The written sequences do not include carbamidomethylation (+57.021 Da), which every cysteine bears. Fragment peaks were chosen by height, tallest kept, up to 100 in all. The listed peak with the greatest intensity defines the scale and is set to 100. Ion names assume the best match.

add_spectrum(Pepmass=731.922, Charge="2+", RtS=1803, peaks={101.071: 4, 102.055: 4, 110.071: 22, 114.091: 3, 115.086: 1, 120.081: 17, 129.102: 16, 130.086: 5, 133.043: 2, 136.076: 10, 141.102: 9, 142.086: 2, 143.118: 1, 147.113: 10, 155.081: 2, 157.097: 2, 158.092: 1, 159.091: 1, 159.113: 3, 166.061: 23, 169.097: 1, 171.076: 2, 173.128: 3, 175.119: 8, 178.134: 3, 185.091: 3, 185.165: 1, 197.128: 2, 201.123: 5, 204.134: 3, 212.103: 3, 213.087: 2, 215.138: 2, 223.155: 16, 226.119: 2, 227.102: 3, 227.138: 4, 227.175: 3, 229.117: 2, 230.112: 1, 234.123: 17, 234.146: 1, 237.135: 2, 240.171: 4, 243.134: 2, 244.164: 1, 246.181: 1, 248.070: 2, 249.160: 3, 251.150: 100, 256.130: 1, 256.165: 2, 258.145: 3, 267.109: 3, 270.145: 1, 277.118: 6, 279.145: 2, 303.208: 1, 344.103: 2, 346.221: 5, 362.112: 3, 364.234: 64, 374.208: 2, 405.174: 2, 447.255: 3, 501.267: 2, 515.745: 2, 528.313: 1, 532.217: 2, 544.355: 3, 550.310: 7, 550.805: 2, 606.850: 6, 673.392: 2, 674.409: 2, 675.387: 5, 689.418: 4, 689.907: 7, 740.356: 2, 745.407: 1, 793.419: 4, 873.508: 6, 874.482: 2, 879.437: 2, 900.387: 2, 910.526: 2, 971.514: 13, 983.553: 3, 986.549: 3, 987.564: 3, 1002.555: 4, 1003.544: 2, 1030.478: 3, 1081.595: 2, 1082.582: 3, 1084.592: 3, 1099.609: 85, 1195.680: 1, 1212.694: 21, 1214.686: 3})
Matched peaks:
  147.113 y1 +K
  544.355 y4 +QLR
  673.392 y5 +E
  873.508 y7 +TV
  1002.555 y8 +E
  1099.609 y9 +P
  550.310 y9++
  1212.694 y10 +L
  606.850 y10++
  251.150 b2 +IH
  364.234 b3 +L
  129.102 y1-H2O
  130.086 y1-NH3
  1081.595 y9-H2O
  1082.582 y9-NH3
  346.221 b3-H2O
  223.155 a2
  173.128 internal-TV-CO
  201.123 internal-TV
  227.102 internal-PE
  229.117 internal-VE
  101.071 imm Q
  102.055 imm E
  110.071 imm H
Proposed peptide: IHLPETVEQLRK [0.99]
PTMs: none
Chemical formula: C65H111N19O19
Protein: Peripheral plasma membrane protein CASK (CASK, O14936)
Residues: 286-297
Observed mass: 1461.829 Da
Order not fixed by the main ion series: I1-H2, T6-V7, Q9-R11

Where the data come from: The sample originates from Homo sapiens. Recorded for this sample: run type: fraction series; strain: MHCC97H; material: cells; health: hepatocellular carcinoma; method: Q Exactive, data-dependent LC-MS/MS. The method of fragmentation was HCD.